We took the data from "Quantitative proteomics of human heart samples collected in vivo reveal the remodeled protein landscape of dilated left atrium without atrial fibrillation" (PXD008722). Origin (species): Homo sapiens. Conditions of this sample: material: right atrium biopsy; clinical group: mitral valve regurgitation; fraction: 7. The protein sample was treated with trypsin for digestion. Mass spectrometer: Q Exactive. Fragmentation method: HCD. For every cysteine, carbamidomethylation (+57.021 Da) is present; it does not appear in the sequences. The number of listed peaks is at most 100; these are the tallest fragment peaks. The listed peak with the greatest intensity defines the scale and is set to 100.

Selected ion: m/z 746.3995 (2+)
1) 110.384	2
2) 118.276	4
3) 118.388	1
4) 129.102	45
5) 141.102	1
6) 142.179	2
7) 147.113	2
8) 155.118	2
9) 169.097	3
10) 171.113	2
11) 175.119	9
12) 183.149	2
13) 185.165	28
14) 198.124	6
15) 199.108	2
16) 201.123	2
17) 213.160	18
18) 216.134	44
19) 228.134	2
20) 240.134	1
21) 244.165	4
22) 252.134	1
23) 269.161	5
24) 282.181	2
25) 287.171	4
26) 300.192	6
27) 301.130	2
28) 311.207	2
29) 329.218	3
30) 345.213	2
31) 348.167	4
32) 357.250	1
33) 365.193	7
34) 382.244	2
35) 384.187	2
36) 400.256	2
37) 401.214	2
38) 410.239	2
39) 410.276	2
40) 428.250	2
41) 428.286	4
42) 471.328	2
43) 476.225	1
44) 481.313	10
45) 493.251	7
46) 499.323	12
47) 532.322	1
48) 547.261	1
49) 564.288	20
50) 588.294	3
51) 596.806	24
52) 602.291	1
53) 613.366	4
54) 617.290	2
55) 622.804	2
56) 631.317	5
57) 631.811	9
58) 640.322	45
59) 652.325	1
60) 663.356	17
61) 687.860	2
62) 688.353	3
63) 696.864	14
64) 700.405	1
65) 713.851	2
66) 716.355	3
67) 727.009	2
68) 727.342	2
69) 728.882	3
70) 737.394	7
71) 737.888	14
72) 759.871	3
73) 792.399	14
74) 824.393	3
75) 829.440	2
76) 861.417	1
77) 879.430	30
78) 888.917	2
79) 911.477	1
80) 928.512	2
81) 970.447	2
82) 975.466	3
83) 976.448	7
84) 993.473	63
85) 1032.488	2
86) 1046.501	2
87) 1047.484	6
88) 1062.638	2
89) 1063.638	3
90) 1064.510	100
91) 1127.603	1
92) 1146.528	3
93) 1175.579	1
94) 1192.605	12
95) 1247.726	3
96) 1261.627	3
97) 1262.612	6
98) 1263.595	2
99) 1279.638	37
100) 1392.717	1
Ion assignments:
171.113 int(VA)
175.119 y1
185.165 a2
198.124 int(SK-H2O)
201.123 int(LS)
213.160 b2
216.134 int(SK)
269.161 int(SKA-H2O)
282.181 b3-H2O
287.171 int(SKA)
300.192 b3
311.207 int(LSK-H2O)
329.218 int(LSK)
348.167 y2-NH3
365.193 y2
400.256 int(LSKA)
401.214 int(SKAN)
410.276 b4-H2O
428.286 b4
471.328 a5
476.225 y3-NH3
481.313 b5-H2O
493.251 y3
499.323 b5
547.261 y4-NH3
564.288 y4
588.294 y10-NH3++
596.806 y10++
613.366 b6
631.317 y11-H2O++
631.811 y11-NH3++
640.322 y11++
663.356 y5
687.860 y12-H2O++
688.353 y12-NH3++
696.864 y12++
737.394 prec-H2O++
737.888 prec-NH3++
792.399 y6
829.440 b8
861.417 y7-H2O
879.430 y7
911.477 b9-NH3
928.512 b9
975.466 y8-H2O
976.448 y8-NH3
993.473 y8
1046.501 y9-H2O
1047.484 y9-NH3
1064.510 y9
1127.603 b11
1175.579 y10-NH3
1192.605 y10
1261.627 y11-H2O
1262.612 y11-NH3
1279.638 y11
1392.717 y12
Call: VLSKANSEVAQW[+3.9949]R 90%
Modified residues: oxidation to kynurenine on W12
Chemical formula: C64H106N20O21
Theoretical neutral mass: 1490.7841 Da
Error: +0.2 ppm
Intensity explained: 83%
Backbone bonds with an ion: 12 of 12
Observed mass: 1490.784 Da
Order not shown by the fragments: none